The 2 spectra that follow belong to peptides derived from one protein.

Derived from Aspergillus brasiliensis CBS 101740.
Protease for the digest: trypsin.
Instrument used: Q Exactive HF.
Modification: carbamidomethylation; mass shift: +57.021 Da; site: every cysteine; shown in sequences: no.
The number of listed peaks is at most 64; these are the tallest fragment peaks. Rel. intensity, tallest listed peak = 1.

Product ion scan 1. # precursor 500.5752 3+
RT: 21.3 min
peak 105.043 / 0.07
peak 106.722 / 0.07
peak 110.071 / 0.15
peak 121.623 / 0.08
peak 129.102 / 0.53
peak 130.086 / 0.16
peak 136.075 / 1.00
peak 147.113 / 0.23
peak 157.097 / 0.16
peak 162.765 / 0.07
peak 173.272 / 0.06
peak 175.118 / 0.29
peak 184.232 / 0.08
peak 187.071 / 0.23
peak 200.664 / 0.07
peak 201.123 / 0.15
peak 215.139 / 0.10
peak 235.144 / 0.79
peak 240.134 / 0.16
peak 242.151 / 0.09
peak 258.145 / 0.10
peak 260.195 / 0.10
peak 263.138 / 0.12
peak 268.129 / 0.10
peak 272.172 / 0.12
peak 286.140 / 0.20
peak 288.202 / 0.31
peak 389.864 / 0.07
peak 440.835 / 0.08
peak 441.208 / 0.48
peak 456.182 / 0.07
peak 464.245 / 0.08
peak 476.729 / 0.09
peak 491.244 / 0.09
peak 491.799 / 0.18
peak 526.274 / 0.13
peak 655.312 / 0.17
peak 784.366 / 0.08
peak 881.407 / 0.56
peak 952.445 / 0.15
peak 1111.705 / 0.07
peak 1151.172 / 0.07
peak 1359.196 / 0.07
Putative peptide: YVEGVAPEEHVDR
How sure: 0.99
Also possible: none
Annotated peaks: {"Imm-H": 110.071, "internal GV-CO": 129.102, "Imm-Y": 136.075, "internal GV": 157.097, "y1": 175.118, "internal EG": 187.071, "a2": 235.144, "b2": 263.138, "internal VEG-H2O": 268.129, "internal VEG": 286.140, "y7^2": 441.208, "y8^2": 476.729, "y4": 526.274, "y5": 655.312, "y7": 881.407, "y8": 952.445}

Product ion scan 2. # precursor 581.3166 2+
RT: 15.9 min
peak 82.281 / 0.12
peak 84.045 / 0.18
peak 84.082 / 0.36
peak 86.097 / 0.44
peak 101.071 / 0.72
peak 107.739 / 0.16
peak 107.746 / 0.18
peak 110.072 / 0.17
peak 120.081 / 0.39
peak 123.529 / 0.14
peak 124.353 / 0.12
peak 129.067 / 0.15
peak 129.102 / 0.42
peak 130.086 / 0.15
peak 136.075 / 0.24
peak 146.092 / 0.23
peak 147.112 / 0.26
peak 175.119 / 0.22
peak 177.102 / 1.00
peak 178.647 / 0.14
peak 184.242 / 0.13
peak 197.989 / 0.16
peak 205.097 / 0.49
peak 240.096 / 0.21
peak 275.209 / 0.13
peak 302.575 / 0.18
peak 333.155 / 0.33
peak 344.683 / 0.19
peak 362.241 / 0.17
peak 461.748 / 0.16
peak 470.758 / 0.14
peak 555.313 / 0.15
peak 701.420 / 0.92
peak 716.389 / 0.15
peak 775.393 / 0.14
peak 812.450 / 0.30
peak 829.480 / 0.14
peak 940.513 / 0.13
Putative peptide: GFQQPELSKK
How sure: 0.99
Also possible: none
Annotated peaks: {"Imm-E-H2O": 84.045, "Imm-K-NH3": 84.082, "Imm-L/I": 86.097, "Imm-Q": 101.071, "Imm-F": 120.081, "y1-H2O": 129.102, "y1-NH3": 130.086, "y1": 147.112, "a2": 177.102, "b2": 205.097, "y2": 275.209, "b3": 333.155, "y3": 362.241, "y8-NH3^2": 470.758, "internal PELSK": 555.313, "y6": 701.420, "y7-NH3": 812.450, "y7": 829.480, "y8-NH3": 940.513}

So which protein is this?
Sphingolipid long chain base-responsive protein LSP1 (ASPBRDRAFT_25232, A0A1L9V0Y8).

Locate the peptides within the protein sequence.
GFQQPELSKK (401-410), YVEGVAPEEHVDR (741-753).

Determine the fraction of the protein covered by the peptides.
Covered residues: 23/898 (3%).